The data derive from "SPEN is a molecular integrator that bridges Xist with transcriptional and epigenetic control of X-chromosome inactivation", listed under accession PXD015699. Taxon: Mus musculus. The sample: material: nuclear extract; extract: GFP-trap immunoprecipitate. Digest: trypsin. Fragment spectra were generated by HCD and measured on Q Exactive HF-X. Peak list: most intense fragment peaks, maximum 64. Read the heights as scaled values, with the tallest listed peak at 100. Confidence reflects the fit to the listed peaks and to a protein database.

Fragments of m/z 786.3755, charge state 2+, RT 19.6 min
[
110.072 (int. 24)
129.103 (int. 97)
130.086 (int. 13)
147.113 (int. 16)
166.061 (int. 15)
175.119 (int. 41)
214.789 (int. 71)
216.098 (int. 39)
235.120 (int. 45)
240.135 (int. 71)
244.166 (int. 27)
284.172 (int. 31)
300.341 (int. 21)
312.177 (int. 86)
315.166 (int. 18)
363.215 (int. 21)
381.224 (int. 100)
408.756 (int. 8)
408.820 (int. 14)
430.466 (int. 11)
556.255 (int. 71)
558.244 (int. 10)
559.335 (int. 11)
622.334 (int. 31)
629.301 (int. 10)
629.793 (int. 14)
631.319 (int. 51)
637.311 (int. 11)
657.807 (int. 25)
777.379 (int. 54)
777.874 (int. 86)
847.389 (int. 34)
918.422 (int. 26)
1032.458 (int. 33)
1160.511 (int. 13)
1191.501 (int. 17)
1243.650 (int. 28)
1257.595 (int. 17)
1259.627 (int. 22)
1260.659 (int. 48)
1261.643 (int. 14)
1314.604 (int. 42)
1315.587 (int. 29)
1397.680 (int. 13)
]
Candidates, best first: {"EKGPQNATDSYPHK": "99%"}
Elemental formula: C67H102N20O24
Precursor error: -0.7 ppm
Explained intensity: 56%
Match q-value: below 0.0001
Protein match: Pleiotropic regulator 1 (Plrg1, Q922V4)
Position in protein: 67-80
Measured neutral mass: 1570.736 Da
Order taken from the database: E1-K2, T8-D9, S10-Y11
Interpreted peaks:
y3: 381.224
y1-H2O: 129.103
p-NH3^2: 777.874
b2-H2O: 240.135
p-H2O^2: 777.379
y5: 631.319
internal PH: 235.120
y12: 1314.604
y7: 847.389
y9: 1032.458
y2: 284.172
y8: 918.422
y12^2: 657.807
imm. H: 110.072
y3-H2O: 363.215
b3: 315.166
y11: 1257.595
y1: 147.113
y10: 1160.511
y1-NH3: 130.086
y11^2: 629.301